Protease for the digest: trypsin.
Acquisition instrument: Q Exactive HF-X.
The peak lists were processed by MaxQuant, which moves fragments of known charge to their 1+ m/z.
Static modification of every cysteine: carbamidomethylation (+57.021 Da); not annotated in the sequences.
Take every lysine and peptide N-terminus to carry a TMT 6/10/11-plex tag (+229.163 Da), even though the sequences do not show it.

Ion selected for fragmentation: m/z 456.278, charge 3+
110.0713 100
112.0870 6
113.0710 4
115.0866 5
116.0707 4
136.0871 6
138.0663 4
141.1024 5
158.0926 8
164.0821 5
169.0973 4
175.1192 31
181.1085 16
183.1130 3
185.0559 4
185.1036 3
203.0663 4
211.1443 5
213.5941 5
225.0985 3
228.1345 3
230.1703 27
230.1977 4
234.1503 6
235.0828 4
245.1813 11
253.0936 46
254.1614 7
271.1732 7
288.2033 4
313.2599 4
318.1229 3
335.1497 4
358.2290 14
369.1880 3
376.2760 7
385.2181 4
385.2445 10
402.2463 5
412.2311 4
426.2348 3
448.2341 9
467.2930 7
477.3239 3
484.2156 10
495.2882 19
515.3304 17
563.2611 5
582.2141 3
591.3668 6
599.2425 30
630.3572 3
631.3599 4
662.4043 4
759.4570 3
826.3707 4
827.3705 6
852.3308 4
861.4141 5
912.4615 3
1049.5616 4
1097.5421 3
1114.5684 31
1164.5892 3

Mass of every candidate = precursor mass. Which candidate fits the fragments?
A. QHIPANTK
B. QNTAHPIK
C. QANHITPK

A, sequence QHIPANTK.

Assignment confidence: almost certain
Annotated peaks:
  376.2760 y1
  477.3239 y2
  591.3668 y3
  662.4043 y4
  759.4570 y5
  358.2290 b1
  495.2882 b2
  467.2930 a2
  110.0713 Imm-H
  230.1703 cleaved tag